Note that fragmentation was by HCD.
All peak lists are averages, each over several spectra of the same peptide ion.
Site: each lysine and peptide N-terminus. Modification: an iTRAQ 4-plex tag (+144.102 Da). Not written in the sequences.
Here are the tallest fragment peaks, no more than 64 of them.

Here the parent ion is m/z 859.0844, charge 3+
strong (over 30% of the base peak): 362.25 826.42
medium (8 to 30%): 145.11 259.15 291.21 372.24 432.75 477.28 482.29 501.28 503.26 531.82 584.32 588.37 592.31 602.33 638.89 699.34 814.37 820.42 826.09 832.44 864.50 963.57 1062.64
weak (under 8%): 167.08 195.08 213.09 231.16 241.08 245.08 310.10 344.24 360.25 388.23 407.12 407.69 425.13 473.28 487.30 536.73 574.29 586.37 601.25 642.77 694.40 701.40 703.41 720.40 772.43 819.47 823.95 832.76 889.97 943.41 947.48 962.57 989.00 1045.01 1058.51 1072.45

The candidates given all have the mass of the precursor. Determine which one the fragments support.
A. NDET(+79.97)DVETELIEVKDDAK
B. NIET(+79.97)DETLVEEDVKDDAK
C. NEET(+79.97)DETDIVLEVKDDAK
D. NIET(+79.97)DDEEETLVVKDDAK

Selected: D, NIET(+79.97)DDEEETLVVKDDAK. In terms of matched b and y ions, the counts are 9 for A, 13 for B, 9 for C and 18 for D.

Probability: 0.99
Peak assignments: {"whole tag": 145.11, "a_1": 231.16, "internal DE": 245.08, "b_1": 259.15, "y_1": 291.21, "a_2": 344.24, "y_2": 362.25, "b_2": 372.24, "internal KD": 388.23, "y_5^2": 432.75, "a_3": 473.28, "y_3": 477.28, "y_6^2": 482.29, "internal VKD": 487.30, "b_3": 501.28, "internal KDD": 503.26, "y_7^2": 531.82, "y_4-18": 574.29, "b_4-98": 584.32, "internal VVKD": 586.37, "y_8^2": 588.37, "y_4": 592.31, "internal VKDD": 602.33, "y_9^2": 638.89, "y_10-18^2": 694.40, "b_5-98": 699.34, "y_10^2": 703.41, "b_6-98": 814.37, "precursor-98^3": 826.42, "y_5": 864.50, "y_13^2": 889.97, "b_7-98": 943.41, "y_14^2": 947.48, "y_6": 963.57, "y_15-98^2": 989.00, "b_16-98^2": 1058.51, "y_7": 1062.64, "b_8-98": 1072.45}